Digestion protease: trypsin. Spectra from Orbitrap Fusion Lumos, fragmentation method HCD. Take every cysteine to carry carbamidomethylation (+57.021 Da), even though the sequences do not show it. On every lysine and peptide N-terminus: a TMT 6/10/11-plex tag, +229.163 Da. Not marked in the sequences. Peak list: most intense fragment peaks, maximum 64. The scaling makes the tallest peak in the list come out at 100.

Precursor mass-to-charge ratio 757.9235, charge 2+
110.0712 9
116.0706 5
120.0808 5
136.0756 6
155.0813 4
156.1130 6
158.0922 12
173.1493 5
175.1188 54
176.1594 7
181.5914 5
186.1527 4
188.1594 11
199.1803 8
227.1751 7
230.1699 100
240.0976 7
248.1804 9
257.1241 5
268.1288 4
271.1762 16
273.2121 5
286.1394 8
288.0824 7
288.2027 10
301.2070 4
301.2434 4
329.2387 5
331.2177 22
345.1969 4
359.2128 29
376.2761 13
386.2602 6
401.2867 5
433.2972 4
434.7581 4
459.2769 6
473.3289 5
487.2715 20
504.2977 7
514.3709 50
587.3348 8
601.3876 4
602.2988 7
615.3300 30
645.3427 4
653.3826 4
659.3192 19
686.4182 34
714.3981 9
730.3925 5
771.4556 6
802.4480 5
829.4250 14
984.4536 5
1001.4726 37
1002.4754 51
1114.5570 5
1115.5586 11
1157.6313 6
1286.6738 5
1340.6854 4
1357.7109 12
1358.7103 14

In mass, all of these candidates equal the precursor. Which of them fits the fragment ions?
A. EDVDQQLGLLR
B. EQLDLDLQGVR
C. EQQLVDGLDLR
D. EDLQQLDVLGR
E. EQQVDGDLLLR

EQQVDGDLLLR (E). Matching the b and y ions to the spectrum gives 5 for A, 3 for B, 5 for C, 3 for D and 12 for E.

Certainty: 0.99
Marked peaks:
  158.0922 y1-NH3
  175.1188 y1
  199.1803 internal LL-CO
  227.1751 internal LL
  230.1699 intact tag
  257.1241 internal QQ
  271.1762 y2-NH3
  286.1394 internal GDL
  288.0824 internal DGD
  288.2027 y2
  331.2177 a1
  359.2128 b1
  401.2867 y3
  459.2769 a2
  487.2715 b2
  514.3709 y4
  587.3348 a3
  615.3300 b3
  686.4182 y6
  714.3981 b4
  829.4250 b5
  984.4536 b7-NH3
  1001.4726 b7
  1114.5570 b8